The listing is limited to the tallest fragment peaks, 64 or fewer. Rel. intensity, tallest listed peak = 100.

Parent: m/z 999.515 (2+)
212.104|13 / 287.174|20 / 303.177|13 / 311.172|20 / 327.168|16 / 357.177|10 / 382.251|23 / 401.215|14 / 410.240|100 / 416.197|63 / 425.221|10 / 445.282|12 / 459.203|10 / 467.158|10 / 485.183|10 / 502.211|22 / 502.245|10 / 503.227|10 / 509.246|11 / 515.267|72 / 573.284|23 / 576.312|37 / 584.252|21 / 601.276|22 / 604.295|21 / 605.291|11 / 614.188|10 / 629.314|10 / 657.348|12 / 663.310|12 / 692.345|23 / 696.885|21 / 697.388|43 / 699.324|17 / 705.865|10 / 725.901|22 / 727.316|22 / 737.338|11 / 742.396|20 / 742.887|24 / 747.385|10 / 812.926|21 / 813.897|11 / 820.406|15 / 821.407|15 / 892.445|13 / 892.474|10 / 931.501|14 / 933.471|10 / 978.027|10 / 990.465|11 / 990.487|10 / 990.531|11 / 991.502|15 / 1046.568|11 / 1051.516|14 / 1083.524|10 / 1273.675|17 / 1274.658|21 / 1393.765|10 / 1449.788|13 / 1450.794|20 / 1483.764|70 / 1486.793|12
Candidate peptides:
- LQC(+71.04)VPNPELLQTEDSLK, high
Formula: C86H144N22O30S
Monoisotopic mass: 1997.0139 Da
Backbone bonds with an ion: 5 of 16
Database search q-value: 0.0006
Precursor neutral mass: 1997.015 Da
Peak assignments: 692.345 (y6), 820.406 (y7 +Q), 1046.568 (y9 +LL), 1483.764 (y13), 742.396 (y13++), 416.197 (b3 +LQC(+71.04)), 515.267 (b4 +V), 573.284 (y5-H2O), 311.172 (VPN internal), 821.407 (y7 13C)

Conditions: The sample originates from Homo sapiens. Experimental condition: material: cerebral cortex; clinical group: chronic traumatic encephalopathy; extract: sarkosyl-insoluble fraction. Peptides were produced with trypsin as the protease. The instrument was timsTOF Pro.